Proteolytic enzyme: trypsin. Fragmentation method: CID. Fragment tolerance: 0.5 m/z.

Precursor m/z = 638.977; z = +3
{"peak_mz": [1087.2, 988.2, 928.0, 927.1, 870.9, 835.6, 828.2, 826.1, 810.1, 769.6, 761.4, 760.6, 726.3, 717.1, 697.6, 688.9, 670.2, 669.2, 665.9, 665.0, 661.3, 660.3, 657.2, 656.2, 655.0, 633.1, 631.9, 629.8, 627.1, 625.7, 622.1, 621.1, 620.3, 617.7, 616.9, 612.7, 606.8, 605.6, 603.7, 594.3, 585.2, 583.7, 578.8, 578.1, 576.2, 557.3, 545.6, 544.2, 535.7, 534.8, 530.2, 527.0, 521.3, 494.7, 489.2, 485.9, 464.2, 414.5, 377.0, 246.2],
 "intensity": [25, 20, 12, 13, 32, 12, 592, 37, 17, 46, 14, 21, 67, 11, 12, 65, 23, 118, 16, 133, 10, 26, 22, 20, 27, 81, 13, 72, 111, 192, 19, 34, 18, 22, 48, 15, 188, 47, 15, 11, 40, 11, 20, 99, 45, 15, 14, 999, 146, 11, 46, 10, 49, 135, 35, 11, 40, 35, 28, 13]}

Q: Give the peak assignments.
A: {"y(3)": 377.0, "y(8) 2+": 414.5, "b(3)": 489.2, "b(8) 2+": 494.7, "b(9)-H2O 2+ or b(9)-NH3 2+": 535.7, "b(9) 2+": 544.2, "b(4)": 576.2, "y(6) or y(11) 2+": 578.1, "b(10) 2+": 625.7, "p-H2O 3+": 633.1, "b(11)-H2O 2+": 660.3, "y(7)": 665.0, "y(7) isotope": 665.9, "b(11) 2+": 669.2, "b(12)-H2O 2+": 688.9, "b(13) 2+": 726.3, "y(8)": 828.2, "b(16) 2+": 870.9}

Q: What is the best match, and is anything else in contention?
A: (tmt)-STASPSNNVYSGGSMAR
Chance of being right: 0.99

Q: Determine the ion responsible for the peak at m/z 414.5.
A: m/z 414.5 is labelled y(8) 2+, which refers to the last 8 residues (YSGGSMAR), charge 2+.